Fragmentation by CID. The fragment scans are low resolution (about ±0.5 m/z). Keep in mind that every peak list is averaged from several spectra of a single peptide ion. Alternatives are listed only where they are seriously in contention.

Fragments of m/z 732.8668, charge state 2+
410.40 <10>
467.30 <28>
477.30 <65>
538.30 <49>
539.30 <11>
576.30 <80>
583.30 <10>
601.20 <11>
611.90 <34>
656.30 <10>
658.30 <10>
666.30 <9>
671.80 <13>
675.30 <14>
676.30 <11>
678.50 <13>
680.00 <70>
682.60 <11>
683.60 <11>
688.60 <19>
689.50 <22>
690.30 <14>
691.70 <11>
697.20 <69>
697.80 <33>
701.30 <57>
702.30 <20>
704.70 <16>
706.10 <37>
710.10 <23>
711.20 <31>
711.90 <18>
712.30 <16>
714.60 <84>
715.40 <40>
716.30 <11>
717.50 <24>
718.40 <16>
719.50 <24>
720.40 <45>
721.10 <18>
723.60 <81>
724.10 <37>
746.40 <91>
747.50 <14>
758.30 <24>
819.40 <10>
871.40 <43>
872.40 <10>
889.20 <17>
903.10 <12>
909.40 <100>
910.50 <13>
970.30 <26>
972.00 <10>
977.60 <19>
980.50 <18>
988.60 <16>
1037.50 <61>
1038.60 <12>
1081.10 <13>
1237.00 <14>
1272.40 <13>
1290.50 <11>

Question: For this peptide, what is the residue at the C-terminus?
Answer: Arginine (R).

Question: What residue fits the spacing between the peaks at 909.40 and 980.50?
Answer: That is a gap of 71.10, so it matches alanine (A) (residue mass 71.04).

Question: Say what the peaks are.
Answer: [(467.30, "b5-H2O"), (477.30, "y4"), (538.30, "b6-H2O"), (576.30, "y5"), (583.30, "y11++"), (611.90, "y12++"), (689.50, "y6"), (701.30, "b7-H2O"), (723.60, "prec-H2O++"), (746.40, "y7"), (747.50, "y7 13C"), (758.30, "b8-H2O"), (871.40, "b9-H2O"), (909.40, "y8"), (910.50, "y8 13C"), (980.50, "y9"), (988.60, "b10"), (1037.50, "y10"), (1038.60, "y10 13C"), (1290.50, "b13")]

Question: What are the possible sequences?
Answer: ELGQGAYGIVC[Carbamidomethyl]AAR, 0.99

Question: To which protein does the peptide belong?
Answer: Mitogen-activated protein kinase spm1 (spm1, Q92398), residues 26 to 39.